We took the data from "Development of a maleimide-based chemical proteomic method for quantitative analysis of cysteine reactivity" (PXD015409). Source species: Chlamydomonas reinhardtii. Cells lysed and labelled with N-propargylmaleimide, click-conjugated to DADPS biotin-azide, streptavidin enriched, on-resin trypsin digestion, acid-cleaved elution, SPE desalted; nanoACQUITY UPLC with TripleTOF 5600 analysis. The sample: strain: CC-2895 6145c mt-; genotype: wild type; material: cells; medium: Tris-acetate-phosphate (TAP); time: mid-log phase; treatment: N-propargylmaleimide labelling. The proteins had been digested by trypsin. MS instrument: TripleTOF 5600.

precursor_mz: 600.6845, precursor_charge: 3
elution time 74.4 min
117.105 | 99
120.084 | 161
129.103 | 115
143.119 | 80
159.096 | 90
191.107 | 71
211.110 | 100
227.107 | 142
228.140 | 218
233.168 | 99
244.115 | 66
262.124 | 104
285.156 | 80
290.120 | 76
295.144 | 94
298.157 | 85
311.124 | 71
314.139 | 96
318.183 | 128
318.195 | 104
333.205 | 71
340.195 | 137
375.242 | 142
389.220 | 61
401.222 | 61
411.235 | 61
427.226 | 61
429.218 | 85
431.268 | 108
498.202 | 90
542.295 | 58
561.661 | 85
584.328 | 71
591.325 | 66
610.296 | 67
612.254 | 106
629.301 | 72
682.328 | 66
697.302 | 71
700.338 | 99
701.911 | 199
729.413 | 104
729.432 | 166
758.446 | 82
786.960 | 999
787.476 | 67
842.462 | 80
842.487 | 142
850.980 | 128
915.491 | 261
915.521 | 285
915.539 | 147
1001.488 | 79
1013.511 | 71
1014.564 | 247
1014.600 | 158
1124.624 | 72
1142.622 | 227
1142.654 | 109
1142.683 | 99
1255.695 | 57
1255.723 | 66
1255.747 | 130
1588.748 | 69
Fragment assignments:
m/z 211.110: b(2)-NH3
m/z 285.156: b(3)
m/z 318.183: int(GLF)
m/z 375.242: y(3)
m/z 389.220: int(FIQ)
m/z 431.268: int(GLFI)
m/z 729.432: y(6)
m/z 758.446: y(12)(2+)
m/z 786.960: y(13)(2+)
m/z 842.462: y(14)-NH3(2+)
m/z 850.980: y(14)(2+)
m/z 915.491: y(7)
m/z 1014.564: y(8)
m/z 1124.624: y(9)-H2O
m/z 1142.622: y(9)
m/z 1255.723: y(10)
First choice: VQGLFIQVWKPESLR
Estimated probability: 0.99
Chemical formula: C85H134N22O21 | Bond coverage: 9 of 14 | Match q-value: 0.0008 | Organism: Chlamydomonas reinhardtii | Stretches of unproven order: L4-F5, K10-E12, S13-R15